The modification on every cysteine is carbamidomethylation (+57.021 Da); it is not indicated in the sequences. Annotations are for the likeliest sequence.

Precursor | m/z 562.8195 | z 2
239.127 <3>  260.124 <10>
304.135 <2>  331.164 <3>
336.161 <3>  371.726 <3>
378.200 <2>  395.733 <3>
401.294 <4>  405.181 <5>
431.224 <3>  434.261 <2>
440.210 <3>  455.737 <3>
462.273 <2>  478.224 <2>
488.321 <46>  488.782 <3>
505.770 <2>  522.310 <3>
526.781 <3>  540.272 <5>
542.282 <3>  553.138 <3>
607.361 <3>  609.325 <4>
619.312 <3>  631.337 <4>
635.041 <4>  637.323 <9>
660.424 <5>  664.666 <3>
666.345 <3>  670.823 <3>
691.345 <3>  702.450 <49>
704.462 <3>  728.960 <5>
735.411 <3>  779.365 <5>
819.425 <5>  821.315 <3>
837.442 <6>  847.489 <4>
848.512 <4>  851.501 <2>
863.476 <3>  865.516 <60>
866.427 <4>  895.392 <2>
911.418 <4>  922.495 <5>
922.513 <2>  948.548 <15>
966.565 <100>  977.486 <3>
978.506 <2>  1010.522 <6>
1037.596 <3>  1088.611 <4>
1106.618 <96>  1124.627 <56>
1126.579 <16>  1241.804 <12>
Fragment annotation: y7 = 966.565, y6 = 865.516, parent = 1124.627, y5 = 702.450, y4 = 488.321, y7-H2O = 948.548, b3 = 260.124, b5 = 637.323, b7 = 837.442, b7-H2O = 819.425, b4-H2O = 405.181, y3 = 401.294, a5 = 609.325, y8 = 1037.596, b5-H2O = 619.312, int YK(hib) = 378.200
Leading candidate: SATYK(hib)SILR (high)
Mods: hydroxyisobutyrylation on K5; Formula: C50H85N13O16; Calculated monoisotopic mass: 1123.6237 Da; Share of listed intensity explained: 58%; Cleavages seen: 7 of 8; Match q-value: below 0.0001

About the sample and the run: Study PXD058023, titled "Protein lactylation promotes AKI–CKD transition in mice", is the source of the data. The sample was obtained from Mus musculus. Conditions of this sample: material: kidney. The digestion used trypsin. Spectra were acquired on timsTOF Pro. The peak lists were processed by MaxQuant, which moves fragments of known charge to their 1+ m/z.